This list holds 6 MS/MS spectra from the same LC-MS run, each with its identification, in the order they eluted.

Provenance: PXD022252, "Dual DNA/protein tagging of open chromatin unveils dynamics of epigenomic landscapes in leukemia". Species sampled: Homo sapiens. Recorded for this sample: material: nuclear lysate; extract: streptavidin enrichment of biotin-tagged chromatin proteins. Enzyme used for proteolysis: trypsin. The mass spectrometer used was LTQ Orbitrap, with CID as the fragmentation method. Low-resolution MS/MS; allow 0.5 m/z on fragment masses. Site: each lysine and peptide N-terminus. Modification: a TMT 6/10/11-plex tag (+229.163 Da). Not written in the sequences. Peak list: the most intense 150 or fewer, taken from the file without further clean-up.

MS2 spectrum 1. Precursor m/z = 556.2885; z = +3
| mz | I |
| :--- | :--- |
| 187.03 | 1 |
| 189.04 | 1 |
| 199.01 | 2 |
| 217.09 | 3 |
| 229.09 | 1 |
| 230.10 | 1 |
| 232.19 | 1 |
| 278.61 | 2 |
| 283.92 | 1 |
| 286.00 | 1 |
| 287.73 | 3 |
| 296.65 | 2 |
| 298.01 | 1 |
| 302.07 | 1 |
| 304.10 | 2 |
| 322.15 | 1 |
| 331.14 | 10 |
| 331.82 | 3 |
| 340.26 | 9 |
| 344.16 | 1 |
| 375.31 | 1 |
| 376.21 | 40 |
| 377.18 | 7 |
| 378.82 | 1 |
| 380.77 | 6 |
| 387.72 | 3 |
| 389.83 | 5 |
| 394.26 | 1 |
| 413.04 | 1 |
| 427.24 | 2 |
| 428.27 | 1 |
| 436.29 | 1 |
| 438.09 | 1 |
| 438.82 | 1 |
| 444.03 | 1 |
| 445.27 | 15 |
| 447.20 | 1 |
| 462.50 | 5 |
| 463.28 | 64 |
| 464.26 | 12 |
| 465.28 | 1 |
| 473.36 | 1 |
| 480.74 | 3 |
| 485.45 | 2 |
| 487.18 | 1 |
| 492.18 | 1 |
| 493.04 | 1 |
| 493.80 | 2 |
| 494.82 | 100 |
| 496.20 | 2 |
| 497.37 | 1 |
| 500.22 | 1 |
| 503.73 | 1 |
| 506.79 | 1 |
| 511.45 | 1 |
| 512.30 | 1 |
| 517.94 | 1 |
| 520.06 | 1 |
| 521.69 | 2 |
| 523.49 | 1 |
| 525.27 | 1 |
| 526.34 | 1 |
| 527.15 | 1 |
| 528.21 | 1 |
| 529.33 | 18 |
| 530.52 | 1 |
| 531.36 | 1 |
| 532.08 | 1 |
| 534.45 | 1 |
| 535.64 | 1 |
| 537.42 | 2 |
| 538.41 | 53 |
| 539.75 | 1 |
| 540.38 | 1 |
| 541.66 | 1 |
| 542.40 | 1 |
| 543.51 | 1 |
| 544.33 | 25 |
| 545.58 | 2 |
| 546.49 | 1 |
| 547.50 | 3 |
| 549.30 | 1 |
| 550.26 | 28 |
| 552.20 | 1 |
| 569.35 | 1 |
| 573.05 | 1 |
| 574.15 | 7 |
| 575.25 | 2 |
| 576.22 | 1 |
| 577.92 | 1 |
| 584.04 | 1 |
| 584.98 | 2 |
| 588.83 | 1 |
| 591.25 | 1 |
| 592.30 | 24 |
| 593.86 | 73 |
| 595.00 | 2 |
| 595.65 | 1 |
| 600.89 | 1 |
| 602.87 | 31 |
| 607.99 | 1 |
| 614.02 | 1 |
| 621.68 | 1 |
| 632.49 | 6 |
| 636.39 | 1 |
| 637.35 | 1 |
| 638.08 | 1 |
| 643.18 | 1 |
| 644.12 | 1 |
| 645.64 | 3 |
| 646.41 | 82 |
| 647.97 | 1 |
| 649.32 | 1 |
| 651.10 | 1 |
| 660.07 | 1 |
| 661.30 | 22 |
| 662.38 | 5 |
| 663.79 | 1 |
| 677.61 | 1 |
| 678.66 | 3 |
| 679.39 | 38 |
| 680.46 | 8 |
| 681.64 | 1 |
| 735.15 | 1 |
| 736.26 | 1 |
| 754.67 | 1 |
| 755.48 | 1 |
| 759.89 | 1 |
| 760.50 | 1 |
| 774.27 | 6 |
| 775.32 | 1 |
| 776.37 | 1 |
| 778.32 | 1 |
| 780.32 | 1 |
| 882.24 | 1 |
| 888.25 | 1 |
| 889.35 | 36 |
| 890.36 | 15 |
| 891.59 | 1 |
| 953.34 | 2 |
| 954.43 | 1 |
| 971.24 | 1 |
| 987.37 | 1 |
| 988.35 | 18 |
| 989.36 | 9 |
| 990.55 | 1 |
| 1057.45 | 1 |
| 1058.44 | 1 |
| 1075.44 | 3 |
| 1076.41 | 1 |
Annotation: y3^2+ at 296.65, b4^2+ or y4-18^2+ at 331.14, y4^2+ at 340.26, y1 at 376.21, y1 13C at 377.18, y5-18^2+ at 380.77, b5^2+ at 387.72, y5^2+ at 389.83, b6^2+ or y2-18 at 445.27, y2 at 463.28, y2 13C at 464.26, b7^2+ at 494.82, b8-18^2+ at 529.33, b8^2+ at 538.41, precursor-18^3+ at 550.26, y3 at 592.30, b9-18^2+ at 593.86, b9^2+ at 602.87, b10^2+ at 646.41, b4 at 661.30, y4 at 679.39, y4 13C at 680.46, b5 at 774.27, b5 13C at 775.32, b6 at 889.35, b6 13C at 890.36, b7 at 988.35, b7 13C at 989.36, b8 at 1075.44, b8 13C at 1076.41
Best hit: SNDDLDVSESK
P(correct): 0.99
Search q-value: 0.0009

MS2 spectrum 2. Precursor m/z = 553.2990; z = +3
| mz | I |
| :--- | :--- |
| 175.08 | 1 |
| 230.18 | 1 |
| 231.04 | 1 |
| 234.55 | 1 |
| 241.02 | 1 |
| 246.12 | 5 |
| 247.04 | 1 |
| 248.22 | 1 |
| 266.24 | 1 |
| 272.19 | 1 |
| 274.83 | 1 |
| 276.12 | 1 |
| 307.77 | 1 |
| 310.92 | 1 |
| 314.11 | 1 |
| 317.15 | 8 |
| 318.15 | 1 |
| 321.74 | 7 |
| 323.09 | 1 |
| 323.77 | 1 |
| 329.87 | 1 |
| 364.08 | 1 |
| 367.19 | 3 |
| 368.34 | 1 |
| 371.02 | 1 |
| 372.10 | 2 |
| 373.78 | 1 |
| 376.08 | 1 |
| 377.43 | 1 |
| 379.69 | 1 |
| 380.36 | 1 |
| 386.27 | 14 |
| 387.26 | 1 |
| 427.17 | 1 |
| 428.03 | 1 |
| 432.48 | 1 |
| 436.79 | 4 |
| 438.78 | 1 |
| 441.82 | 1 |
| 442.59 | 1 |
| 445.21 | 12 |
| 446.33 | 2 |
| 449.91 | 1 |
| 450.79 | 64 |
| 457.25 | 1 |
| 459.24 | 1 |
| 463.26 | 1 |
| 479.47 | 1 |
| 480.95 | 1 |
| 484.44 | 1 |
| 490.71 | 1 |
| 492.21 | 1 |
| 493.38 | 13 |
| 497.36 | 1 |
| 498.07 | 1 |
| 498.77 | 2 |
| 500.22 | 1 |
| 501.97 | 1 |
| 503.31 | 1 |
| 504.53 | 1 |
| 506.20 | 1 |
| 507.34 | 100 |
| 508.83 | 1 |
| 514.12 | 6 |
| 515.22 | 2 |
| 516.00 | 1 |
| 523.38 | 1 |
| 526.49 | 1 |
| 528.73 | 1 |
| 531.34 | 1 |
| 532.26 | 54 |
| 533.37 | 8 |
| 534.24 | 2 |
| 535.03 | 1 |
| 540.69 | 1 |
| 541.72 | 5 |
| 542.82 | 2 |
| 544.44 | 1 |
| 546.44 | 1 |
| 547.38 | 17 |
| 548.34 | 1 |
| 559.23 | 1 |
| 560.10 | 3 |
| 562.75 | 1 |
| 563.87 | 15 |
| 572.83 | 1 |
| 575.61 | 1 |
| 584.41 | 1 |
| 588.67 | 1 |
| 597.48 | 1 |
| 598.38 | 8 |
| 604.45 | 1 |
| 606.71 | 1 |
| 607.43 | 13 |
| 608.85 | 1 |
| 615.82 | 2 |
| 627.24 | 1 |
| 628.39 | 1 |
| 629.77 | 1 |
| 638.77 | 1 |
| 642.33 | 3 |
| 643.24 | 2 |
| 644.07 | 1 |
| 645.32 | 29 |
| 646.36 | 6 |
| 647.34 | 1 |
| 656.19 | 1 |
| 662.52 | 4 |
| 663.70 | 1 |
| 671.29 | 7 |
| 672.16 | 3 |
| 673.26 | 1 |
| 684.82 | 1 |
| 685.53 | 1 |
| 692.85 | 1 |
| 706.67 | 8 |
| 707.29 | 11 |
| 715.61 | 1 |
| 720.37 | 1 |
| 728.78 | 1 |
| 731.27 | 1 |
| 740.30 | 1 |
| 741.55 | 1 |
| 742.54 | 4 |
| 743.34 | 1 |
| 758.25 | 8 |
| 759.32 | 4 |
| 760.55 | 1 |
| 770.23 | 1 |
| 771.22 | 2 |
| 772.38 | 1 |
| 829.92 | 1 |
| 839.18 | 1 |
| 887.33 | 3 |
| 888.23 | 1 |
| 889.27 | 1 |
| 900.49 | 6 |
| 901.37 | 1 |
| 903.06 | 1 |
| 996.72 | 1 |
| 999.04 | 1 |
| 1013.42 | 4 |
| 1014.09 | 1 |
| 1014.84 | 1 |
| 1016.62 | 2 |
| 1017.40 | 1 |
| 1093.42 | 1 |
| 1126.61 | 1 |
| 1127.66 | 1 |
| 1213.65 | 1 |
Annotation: y2 at 246.12, y3 at 317.15, b3^2+ at 321.74, b1 at 367.19, b4^2+ at 386.27, y4 at 445.21, y4 13C at 446.33, b5^2+ at 450.79, b6^2+ at 507.34, y5 at 532.26, y5 13C at 533.37, precursor-18^3+ at 547.38, b7^2+ or y10-18^2+ at 563.87, b8-18^2+ at 598.38, b8^2+ at 607.43, b3 at 642.33, y6 at 645.32, b9^2+ at 671.29, b10^2+ at 707.29, b11^2+ at 742.54, y8 at 887.33, y8 13C at 888.23, b5 at 900.49, b5 13C at 901.37, b6 at 1013.42, y9 at 1016.62
Best hit: HFQEELLSQAAR
P(correct): 0.99
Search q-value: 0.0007

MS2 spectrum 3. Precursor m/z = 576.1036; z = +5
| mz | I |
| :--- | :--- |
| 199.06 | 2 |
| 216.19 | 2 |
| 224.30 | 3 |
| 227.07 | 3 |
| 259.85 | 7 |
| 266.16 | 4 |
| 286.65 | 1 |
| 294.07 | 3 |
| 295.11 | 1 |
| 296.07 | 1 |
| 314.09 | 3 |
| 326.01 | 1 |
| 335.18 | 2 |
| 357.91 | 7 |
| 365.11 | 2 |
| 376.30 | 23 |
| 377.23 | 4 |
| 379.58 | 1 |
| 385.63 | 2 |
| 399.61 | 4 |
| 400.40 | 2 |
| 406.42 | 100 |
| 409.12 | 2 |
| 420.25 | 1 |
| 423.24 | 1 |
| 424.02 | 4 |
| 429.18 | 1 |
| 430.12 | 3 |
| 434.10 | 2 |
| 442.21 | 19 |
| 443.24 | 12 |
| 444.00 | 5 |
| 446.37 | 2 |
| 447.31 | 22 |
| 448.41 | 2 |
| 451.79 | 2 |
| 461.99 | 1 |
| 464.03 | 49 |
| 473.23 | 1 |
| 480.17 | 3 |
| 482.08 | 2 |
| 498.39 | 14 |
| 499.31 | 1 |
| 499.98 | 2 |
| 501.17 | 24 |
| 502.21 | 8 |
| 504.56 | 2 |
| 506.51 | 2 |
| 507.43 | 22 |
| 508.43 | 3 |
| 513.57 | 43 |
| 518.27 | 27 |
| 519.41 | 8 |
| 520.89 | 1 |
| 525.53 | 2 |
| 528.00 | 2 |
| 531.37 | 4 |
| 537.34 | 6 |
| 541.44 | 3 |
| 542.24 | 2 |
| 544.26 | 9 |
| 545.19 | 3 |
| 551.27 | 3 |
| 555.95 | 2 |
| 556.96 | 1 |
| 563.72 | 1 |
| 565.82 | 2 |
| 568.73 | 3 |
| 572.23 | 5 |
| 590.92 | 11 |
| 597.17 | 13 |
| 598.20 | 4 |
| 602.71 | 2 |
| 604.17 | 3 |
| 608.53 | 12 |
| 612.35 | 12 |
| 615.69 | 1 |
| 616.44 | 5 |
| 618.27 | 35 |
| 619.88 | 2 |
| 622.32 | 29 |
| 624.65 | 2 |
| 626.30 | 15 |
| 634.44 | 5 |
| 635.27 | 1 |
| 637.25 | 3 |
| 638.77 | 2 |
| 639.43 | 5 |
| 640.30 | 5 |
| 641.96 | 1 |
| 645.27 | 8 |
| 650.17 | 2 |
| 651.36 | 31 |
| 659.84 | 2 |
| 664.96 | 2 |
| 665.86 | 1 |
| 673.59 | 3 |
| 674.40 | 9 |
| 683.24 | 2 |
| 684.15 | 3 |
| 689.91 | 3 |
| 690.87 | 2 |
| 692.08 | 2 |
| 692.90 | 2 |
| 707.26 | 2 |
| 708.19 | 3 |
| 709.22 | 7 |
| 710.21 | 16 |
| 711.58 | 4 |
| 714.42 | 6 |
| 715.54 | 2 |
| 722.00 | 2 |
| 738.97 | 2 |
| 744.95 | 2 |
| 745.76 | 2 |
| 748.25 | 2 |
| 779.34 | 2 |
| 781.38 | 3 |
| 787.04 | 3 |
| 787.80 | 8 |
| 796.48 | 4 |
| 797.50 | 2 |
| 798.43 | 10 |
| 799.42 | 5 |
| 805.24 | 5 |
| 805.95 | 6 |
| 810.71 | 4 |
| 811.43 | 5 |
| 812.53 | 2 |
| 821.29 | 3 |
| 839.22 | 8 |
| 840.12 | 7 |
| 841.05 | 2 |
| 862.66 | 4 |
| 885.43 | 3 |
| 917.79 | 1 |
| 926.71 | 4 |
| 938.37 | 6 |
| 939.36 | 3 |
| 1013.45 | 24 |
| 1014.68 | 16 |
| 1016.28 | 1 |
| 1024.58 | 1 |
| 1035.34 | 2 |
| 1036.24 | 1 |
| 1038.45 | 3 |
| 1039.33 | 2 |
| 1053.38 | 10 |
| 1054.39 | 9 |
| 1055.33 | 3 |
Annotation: y1 at 376.30, y1 13C at 377.23, y6^2+ at 406.42, y2 at 447.31, y2 13C at 448.41, y7^2+ at 464.03, b3 at 501.17, b3 13C at 502.21, b8^2+ at 507.43, y8^2+ at 513.57, y3 at 518.27, y3 13C at 519.41, a4 at 544.26, b4 at 572.23, b5-18 at 651.36, b12-18^2+ at 674.40, y5 at 714.42, y5 13C at 715.54, b6 at 798.43, b6 13C at 799.42, y6 at 811.43, y6 13C at 812.53, b7 at 885.43, b8 at 1013.45
Best hit: AEAAPESQPPASEDLEVDPPVAAK
P(correct): 0.99
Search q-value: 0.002

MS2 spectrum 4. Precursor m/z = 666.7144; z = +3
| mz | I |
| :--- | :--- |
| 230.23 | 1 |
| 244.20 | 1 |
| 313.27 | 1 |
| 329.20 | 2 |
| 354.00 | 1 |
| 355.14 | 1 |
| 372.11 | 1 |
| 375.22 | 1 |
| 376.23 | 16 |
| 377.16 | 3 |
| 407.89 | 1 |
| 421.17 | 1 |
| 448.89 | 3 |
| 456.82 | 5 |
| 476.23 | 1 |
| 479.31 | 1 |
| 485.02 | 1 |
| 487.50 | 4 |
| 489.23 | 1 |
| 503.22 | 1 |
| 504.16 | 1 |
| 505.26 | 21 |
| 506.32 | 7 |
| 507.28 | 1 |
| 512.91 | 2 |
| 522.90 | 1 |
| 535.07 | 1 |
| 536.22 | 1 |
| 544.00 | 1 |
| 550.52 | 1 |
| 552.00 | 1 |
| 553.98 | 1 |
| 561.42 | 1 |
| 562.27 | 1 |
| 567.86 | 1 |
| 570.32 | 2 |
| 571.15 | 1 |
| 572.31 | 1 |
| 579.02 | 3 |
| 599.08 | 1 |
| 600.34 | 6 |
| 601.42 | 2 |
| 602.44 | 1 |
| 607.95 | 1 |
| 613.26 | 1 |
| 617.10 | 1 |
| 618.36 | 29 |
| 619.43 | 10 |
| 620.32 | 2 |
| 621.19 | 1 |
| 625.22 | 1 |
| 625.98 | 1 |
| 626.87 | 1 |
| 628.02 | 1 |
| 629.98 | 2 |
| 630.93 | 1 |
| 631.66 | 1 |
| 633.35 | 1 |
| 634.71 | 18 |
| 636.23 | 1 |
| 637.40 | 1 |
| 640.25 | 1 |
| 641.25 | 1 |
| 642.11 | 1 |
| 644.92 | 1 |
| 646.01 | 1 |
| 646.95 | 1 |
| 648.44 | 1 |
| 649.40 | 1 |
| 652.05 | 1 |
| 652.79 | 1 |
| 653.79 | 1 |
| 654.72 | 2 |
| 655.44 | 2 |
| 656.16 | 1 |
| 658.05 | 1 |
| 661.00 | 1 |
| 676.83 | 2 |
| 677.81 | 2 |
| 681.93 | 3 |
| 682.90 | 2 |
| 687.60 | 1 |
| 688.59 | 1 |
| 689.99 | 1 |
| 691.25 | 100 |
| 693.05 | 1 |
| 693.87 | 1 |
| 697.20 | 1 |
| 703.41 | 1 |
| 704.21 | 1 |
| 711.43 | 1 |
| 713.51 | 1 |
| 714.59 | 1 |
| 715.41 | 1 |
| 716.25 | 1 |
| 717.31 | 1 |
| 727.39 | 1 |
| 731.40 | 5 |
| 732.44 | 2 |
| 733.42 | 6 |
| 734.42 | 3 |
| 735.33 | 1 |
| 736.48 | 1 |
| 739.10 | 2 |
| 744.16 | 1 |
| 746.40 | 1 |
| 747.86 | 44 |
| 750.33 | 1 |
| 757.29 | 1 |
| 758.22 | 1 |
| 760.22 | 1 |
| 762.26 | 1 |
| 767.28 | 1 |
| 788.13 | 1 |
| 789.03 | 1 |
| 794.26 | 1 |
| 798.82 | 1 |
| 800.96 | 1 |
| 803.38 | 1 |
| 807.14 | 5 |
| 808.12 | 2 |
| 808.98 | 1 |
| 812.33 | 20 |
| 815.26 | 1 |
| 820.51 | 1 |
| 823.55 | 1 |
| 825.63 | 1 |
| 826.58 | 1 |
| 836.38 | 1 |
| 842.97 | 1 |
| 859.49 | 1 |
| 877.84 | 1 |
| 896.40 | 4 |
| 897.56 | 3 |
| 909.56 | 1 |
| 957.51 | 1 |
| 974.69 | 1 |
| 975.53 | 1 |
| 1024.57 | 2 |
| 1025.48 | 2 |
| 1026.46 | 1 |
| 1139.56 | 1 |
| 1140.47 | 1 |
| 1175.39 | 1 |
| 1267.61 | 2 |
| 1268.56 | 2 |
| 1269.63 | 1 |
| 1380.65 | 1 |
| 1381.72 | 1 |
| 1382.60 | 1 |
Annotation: y1 at 376.23, y1 13C at 377.16, b6^2+ at 448.89, y2 at 505.26, y2 13C at 506.32, b8^2+ at 570.32, y3-18 at 600.34, y3 at 618.36, y3 13C at 619.43, b9^2+ at 634.71, b10^2+ at 691.25, y4 at 731.40, y4 13C at 732.44, b5 at 733.42, b5 13C at 734.42, b11^2+ at 747.86, b12^2+ at 812.33, b6 at 896.40, b7 at 1024.57
Best hit: VFGSLYQDQILEK
P(correct): 0.99
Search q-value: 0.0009

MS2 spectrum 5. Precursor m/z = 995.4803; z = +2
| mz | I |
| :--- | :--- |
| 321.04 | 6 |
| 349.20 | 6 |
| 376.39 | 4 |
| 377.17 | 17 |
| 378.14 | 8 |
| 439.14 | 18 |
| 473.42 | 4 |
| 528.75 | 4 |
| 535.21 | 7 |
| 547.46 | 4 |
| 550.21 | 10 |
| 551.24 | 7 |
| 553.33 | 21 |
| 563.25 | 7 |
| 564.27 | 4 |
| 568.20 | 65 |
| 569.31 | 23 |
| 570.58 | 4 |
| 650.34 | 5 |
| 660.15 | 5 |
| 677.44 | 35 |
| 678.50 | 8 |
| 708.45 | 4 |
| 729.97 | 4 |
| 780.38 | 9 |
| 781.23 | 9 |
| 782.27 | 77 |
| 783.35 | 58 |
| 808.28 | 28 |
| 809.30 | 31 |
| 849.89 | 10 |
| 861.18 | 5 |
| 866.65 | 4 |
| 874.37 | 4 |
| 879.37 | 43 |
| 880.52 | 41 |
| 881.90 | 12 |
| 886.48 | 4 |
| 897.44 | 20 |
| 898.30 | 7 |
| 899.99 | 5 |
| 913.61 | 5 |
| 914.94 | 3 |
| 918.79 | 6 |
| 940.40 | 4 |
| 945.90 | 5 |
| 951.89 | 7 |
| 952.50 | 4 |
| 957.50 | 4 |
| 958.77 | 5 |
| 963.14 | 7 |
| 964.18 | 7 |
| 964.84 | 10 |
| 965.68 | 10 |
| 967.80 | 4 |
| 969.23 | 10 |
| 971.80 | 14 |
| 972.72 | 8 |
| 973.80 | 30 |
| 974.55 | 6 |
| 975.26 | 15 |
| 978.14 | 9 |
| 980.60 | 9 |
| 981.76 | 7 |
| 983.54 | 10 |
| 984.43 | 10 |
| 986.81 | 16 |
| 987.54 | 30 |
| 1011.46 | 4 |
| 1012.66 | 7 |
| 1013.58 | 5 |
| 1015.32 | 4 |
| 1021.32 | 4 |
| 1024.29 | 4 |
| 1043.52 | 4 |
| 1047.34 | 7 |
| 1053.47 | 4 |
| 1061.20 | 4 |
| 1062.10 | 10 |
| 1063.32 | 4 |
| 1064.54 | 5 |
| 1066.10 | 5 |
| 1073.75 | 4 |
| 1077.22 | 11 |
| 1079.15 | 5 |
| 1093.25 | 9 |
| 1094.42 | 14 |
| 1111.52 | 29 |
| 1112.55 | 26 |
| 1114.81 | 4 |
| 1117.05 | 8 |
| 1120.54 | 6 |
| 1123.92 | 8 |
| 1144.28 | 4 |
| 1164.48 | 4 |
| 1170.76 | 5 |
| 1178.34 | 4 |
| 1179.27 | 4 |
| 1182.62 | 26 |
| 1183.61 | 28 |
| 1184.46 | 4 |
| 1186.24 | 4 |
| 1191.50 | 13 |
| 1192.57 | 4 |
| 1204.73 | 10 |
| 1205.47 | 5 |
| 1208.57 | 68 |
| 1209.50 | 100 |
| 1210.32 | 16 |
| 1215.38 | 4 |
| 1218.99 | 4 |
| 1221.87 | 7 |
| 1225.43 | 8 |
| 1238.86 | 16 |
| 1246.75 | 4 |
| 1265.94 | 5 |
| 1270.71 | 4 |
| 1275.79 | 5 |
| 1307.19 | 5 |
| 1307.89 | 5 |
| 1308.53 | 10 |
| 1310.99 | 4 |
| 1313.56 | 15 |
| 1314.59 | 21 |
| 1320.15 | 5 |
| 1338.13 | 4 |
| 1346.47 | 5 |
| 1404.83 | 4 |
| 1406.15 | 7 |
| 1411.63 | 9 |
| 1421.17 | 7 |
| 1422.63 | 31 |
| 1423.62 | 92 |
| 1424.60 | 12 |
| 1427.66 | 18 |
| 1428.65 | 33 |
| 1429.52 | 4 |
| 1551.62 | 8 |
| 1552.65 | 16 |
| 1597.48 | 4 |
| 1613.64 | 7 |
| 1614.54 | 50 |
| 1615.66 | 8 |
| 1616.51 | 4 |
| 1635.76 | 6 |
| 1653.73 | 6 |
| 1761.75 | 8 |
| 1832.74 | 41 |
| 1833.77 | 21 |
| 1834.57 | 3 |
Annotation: a1 at 349.20, b1 at 377.17, y3 at 439.14, a2 at 535.21, y4-18 at 550.21, b2 at 563.25, y4 at 568.20, y4 13C at 569.31, b3 at 677.44, b3 13C at 678.50, a4 at 780.38, y6 at 782.27, b4 at 808.28, b5 at 879.37, y7 at 897.44, y7 13C at 898.30, b6-18 at 974.55, y9-17 at 1094.42, y9 at 1111.52, y10-18 at 1164.48, y10 at 1182.62, b8-17 at 1191.50, b8-17 13C at 1192.57, b8 at 1208.57, y11 at 1313.56, b10 at 1422.63, y12 at 1427.66, b11 at 1551.62, y13 at 1613.64, b12-17 at 1635.76
Best hit: FWNMALTDVDETYR
P(correct): 0.99
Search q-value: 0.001

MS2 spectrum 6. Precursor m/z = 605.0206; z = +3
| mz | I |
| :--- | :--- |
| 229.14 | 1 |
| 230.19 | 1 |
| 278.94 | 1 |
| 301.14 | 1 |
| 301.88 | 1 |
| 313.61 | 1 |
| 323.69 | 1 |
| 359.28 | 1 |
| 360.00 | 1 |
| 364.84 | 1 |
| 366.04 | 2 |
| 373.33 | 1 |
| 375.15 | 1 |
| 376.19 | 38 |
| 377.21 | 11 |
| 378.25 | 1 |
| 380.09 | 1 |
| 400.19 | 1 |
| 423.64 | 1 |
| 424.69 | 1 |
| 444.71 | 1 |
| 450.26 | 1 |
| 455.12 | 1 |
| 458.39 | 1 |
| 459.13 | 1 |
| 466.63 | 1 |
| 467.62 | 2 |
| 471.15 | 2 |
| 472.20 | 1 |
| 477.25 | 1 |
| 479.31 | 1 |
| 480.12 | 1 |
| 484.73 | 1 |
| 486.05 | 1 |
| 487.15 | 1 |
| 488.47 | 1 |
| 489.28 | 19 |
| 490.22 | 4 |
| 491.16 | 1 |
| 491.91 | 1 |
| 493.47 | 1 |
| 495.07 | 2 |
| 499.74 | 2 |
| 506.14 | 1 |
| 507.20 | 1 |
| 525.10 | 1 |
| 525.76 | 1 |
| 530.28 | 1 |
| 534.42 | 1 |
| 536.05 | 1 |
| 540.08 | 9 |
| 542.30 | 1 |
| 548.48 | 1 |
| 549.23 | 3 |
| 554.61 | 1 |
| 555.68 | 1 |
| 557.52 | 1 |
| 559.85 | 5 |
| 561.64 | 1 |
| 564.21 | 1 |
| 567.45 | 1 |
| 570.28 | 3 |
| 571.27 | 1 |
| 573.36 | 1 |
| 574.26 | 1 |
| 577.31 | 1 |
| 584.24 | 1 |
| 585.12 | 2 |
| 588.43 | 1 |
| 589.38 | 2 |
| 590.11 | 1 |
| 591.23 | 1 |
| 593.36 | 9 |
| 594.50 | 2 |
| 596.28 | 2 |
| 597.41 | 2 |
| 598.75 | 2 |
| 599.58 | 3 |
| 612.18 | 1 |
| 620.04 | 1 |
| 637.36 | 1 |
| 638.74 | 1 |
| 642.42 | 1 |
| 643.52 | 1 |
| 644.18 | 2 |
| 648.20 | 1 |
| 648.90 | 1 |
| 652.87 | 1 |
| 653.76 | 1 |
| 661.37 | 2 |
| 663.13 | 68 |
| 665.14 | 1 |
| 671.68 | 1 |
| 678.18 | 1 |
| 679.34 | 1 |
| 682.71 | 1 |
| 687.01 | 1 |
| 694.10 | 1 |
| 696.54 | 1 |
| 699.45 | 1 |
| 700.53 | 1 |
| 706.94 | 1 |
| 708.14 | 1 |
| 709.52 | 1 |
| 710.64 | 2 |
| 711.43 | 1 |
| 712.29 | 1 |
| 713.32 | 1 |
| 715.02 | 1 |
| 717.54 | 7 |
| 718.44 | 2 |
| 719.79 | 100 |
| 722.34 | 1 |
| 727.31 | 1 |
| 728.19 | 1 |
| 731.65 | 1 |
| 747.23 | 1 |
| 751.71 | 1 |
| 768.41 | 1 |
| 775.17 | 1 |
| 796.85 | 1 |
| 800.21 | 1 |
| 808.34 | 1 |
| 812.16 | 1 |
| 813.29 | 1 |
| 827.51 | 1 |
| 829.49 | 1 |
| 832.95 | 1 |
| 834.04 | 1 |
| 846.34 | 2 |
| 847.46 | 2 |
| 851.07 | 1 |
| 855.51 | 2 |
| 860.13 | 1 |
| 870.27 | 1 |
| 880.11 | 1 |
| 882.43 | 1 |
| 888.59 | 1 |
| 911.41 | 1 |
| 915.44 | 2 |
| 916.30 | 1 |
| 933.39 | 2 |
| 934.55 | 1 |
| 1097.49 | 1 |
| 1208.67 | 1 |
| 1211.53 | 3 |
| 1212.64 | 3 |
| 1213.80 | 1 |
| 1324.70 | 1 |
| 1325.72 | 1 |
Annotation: y1 at 376.19, y1 13C at 377.21, b7^2+ at 467.62, y2 at 489.28, y2 13C at 490.22, b4 at 570.28, b4 13C at 571.27, b10^2+ at 663.13, b11^2+ at 719.79, b6 at 846.34, b9 at 1211.53
Best hit: AVGLFESYDLLK
P(correct): 0.99
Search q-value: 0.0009